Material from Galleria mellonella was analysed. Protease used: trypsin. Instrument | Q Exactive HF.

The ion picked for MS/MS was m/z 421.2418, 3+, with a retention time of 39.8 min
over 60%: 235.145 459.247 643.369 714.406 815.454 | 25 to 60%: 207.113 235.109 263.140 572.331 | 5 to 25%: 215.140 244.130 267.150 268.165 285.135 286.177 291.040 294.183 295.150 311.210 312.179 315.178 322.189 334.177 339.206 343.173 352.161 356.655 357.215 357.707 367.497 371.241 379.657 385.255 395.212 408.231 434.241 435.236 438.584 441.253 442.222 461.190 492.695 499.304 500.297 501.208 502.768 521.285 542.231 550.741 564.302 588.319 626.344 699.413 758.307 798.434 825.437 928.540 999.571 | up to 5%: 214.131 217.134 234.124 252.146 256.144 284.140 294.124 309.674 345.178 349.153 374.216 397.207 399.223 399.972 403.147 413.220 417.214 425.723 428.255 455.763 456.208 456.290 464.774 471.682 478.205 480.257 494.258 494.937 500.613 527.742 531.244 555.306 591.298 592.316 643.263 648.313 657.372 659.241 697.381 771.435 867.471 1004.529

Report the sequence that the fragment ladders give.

A precursor at m/z 421.2418 with charge 3+ means a neutral mass of 1260.704 Da.

y series, C-terminal residue first, counted from water plus a proton (19.018):
y2 312.179: +293.161 = a gap that could be H + R
y3 459.247: +147.068 = F
y4 572.331: +113.084 = L/I
y5 643.369: +71.038 = A
y6 714.406: +71.037 = A
y7 815.454: +101.048 = T
y8 928.540: +113.086 = L/I
y9 999.571: +71.031 = A
From the last y ion to the intact peptide (MH+): 262.14 = a gap that could be V + Y

b ladder from the N-terminus, baseline proton = 1.007:
b2 263.140: +262.133 = a gap that could be V + Y
b3 334.177: +71.037 = A

So far the sequence reads (262.133 Da)ALTAALF(293.161 Da), with masses in place of the unread parts. Read L as L or I.

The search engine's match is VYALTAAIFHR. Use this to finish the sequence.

VY weighs 262.132, for the gap of 262.133.
HR weighs 293.160, for the gap of 293.161.
Whole peptide: calculated 1260.698 Da, measured 1260.704.

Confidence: confident, 99%
Matched peaks: 312.179 -> y(2), 459.247 -> y(3), 572.331 -> y(4), 643.369 -> y(5), 322.189 -> y(5)++, 714.406 -> y(6), 357.707 -> y(6)++, 815.454 -> y(7), 408.231 -> y(7)++, 928.540 -> y(8), 464.774 -> y(8)++, 999.571 -> y(9), 500.297 -> y(9)++, 263.140 -> b(2), 334.177 -> b(3), 295.150 -> y(2)-NH3, 442.222 -> y(3)-NH3, 555.306 -> y(4)-NH3, 626.344 -> y(5)-NH3, 697.381 -> y(6)-NH3, 798.434 -> y(7)-NH3, 399.223 -> y(7)-H2O++, 455.763 -> y(8)-H2O++, 235.145 -> a(2), 207.113 -> internal YA-CO, 215.140 -> internal LT, 235.109 -> internal YA, 244.130 -> internal TAA, 268.165 -> internal ALT-H2O, 285.135 -> internal FH, 286.177 -> internal ALT, 357.215 -> internal ALTA